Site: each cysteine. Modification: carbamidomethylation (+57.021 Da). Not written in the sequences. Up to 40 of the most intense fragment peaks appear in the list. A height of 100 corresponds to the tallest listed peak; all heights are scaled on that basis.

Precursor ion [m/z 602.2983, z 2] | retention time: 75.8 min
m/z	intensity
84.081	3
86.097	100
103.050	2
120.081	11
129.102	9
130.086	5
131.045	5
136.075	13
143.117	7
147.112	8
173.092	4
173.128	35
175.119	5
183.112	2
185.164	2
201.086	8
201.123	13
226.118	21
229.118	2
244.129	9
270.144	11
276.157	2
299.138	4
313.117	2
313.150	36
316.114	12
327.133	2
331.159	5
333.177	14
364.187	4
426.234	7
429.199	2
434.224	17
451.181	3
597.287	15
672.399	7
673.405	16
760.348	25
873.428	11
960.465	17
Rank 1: [Carbamyl]-SISLYYTGEK, probability 99%
Monoisotopic mass: 1202.5819 Da; Precursor mass error: +0.1 ppm; Share of listed intensity explained: 81%; From protein: Nucleolin (NCL, P19338); Position in protein: 458-467; Protein's organism: Homo sapiens; Residues whose order the peaks leave open: none
Annotation:
m/z 84.081: immonium K-NH3
m/z 86.097: immonium L/I
m/z 103.050: a1
m/z 129.102: y1-H2O
m/z 130.086: y1-NH3
m/z 131.045: b1
m/z 136.075: immonium Y
m/z 147.112: y1
m/z 173.128: int IS-CO
m/z 183.112: int IS-H2O
m/z 201.123: int IS
m/z 226.118: b2-H2O
m/z 244.129: b2
m/z 276.157: y2
m/z 299.138: int YY-CO
m/z 313.150: b3-H2O
m/z 327.133: int YY
m/z 331.159: b3
m/z 333.177: y3
m/z 364.187: int SLY
m/z 426.234: b4-H2O
m/z 434.224: y4
m/z 451.181: int YTGE
m/z 597.287: y5
m/z 760.348: y6
m/z 873.428: y7
m/z 960.465: y8

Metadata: This sample is of Homo sapiens origin. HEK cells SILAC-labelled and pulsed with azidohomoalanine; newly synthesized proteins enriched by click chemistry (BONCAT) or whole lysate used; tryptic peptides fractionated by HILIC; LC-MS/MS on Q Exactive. The peptides result from digestion with trypsin. The peptide ions were fragmented by HCD.